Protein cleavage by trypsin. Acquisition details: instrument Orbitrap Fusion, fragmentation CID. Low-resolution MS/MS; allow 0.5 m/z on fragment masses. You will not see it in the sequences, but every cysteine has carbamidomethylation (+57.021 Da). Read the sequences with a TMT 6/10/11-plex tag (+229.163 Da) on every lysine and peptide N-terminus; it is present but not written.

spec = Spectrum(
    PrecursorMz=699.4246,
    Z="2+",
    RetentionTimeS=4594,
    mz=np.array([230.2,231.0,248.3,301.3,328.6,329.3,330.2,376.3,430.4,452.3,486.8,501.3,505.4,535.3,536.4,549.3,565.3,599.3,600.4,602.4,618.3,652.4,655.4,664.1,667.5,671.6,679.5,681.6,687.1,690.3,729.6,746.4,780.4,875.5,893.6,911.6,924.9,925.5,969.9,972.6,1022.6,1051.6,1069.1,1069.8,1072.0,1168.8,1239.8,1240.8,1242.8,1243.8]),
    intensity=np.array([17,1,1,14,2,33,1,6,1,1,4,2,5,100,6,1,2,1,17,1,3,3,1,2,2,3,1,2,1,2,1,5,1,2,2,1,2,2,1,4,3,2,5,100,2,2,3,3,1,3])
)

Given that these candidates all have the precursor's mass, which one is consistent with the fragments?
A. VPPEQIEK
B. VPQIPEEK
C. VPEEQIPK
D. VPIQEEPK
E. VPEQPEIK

Choice A (VPPEQIEK).

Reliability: very strong
Fragment matches: {"376.3": "y1", "618.3": "y3", "746.4": "y4", "972.6": "y6", "486.8": "y6^2", "1069.8": "y7", "535.3": "y7^2", "329.3": "b1", "652.4": "b4", "893.6": "b6", "1022.6": "b7", "600.4": "y3-H2O", "301.3": "a1", "690.3": "precursor-H2O^2"}